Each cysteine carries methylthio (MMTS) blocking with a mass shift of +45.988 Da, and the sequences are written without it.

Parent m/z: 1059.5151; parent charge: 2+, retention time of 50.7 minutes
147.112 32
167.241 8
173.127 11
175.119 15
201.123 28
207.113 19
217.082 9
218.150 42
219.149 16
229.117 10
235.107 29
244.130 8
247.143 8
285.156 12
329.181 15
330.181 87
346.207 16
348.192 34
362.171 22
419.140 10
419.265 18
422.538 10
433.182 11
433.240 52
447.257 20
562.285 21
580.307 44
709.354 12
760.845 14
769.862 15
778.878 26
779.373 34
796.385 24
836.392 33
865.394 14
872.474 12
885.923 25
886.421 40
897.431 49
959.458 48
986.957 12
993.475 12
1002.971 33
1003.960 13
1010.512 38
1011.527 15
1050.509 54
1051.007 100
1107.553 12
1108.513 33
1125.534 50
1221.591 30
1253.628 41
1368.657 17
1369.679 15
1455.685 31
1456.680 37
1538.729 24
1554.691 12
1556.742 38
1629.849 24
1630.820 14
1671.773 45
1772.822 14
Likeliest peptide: ISFVDTSDKDITSEFSQAK, probability 0.99
Modifications: none
Chemical formula: C92H144N22O35
Theoretical neutral mass: 2117.0164 Da
Precursor error: -0.4 ppm
Explained intensity: 88%
Bonds covered: 18 of 18
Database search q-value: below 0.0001
From protein: LOW QUALITY PROTEIN: apolipophorins-like (LOC103505251, A0A3Q0IJI9)
Protein's organism: Diaphorina citri
Observed mass: 2117.016 Da
Stretches of unproven order: none
Fragment ions:
147.112 32 y1
167.241 8 ?
173.127 11 a2
175.119 15 ?
201.123 28 b2
207.113 19 int SF-CO
217.082 9 int DT
218.150 42 y2
219.149 16 int FV-CO
229.117 10 int DI
235.107 29 int SF
244.130 8 int DK
247.143 8 int FV
285.156 12 ?
329.181 15 y3-NH3
330.181 87 b3-H2O
346.207 16 y3
348.192 34 b3
362.171 22 int FVD
419.140 10 int DTSD
419.265 18 a4
422.538 10 ?
433.182 11 ?
433.240 52 y4
447.257 20 b4
562.285 21 b5
580.307 44 y5
709.354 12 y6
760.845 14 ?
769.862 15 b14++
778.878 26 y14++
779.373 34 y14++ M+1
796.385 24 y7
836.392 33 y15++
865.394 14 b8
872.474 12 ?
885.923 25 y16++
886.421 40 y16++ M+1
897.431 49 y8
959.458 48 y17++
986.957 12 ?
993.475 12 b9
1002.971 33 y18++
1003.960 13 ?
1010.512 38 y9
1011.527 15 ?
1050.509 54 p-H2O++
1051.007 100 p-NH3++
1107.553 12 ?
1108.513 33 b10
1125.534 50 y10
1221.591 30 b11
1253.628 41 y11
1368.657 17 y12
1369.679 15 ?
1455.685 31 y13
1456.680 37 y13 M+1
1538.729 24 b14
1554.691 12 ?
1556.742 38 y14
1629.849 24 ?
1630.820 14 ?
1671.773 45 y15
1772.822 14 b16

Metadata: Species of origin: Diaphorina citri. Enzyme used for proteolysis: trypsin. MS used: Q Exactive.